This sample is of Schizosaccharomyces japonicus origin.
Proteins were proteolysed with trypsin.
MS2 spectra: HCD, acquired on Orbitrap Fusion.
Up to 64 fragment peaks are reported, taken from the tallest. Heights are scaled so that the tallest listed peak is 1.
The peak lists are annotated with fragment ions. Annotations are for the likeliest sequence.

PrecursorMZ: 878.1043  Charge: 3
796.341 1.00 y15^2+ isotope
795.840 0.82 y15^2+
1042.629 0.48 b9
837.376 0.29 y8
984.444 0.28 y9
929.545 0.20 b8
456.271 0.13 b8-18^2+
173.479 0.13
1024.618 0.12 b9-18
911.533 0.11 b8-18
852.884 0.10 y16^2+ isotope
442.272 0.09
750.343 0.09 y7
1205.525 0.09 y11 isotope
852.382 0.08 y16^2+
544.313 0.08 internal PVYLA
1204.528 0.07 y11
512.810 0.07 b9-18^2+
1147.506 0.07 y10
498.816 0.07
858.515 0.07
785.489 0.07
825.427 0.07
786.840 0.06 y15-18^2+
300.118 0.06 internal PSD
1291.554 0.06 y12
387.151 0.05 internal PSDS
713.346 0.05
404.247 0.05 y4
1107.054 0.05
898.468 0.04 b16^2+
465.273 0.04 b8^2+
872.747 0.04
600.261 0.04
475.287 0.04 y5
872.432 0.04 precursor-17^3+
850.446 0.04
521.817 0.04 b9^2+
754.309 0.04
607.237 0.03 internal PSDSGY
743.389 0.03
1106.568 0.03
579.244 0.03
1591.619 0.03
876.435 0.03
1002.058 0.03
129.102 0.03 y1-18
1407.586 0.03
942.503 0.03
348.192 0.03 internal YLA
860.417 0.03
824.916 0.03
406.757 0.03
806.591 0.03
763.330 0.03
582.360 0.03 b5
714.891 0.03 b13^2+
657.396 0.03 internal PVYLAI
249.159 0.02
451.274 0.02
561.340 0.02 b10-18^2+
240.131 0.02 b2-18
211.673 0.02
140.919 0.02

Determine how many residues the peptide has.
Its length is 24 residues.

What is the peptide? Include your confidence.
{"EKKPVYLAIPSDSGYFSC[Carbamidomethyl]DASGLK": "99%"}

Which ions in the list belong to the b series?
b5, b8, b9, b13 and b16.

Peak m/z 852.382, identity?
m/z 852.382 is assigned as y16^2+, that is, the last 16 residues (IPSDSGYFSCDASGLK), charge 2+.